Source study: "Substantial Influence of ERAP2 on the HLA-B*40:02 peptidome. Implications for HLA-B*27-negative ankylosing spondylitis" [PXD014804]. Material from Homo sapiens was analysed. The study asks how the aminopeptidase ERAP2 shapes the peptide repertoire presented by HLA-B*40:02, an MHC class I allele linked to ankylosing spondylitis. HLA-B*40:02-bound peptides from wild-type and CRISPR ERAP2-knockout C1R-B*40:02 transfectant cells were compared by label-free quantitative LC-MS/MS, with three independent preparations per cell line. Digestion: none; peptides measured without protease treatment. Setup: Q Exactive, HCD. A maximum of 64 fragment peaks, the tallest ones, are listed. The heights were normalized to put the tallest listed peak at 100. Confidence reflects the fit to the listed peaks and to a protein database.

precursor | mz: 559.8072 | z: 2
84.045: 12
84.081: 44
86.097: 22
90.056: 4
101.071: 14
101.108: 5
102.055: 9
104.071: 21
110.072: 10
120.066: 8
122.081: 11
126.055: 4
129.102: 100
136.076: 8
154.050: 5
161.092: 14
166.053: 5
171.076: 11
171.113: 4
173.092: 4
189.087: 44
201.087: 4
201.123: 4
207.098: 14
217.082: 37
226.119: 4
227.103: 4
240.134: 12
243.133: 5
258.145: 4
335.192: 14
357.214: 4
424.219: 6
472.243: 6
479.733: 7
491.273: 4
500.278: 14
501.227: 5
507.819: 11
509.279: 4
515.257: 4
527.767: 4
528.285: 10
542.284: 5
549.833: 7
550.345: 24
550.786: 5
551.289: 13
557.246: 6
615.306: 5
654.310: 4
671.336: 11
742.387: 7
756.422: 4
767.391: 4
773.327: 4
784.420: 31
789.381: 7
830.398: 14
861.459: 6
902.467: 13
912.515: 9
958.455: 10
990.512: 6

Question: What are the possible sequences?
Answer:
1. KEVDQAIKST | almost certain, 99%

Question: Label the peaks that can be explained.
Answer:
- 120.066: y_1
- 207.098: y_2
- 335.192: y_3
- 990.512: y_9
- 258.145: b_2
- 357.214: b_3
- 472.243: b_4
- 671.336: b_6
- 784.420: b_7
- 912.515: b_8
- 500.278: b_9^2
- 102.055: y_1-18
- 189.087: y_2-18
- 240.134: b_2-18
- 654.310: b_6-17
- 767.391: b_7-17
- 491.273: b_9-18^2
- 101.108: a_1
- 756.422: a_7
- 551.289: prec-17^2
- 84.045: imm(E-18)
- 84.081: imm(K-17)
- 86.097: imm(L/I)
- 101.071: imm(Q)

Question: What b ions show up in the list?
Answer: b2, b3, b4, b6, b7, b8 and b9.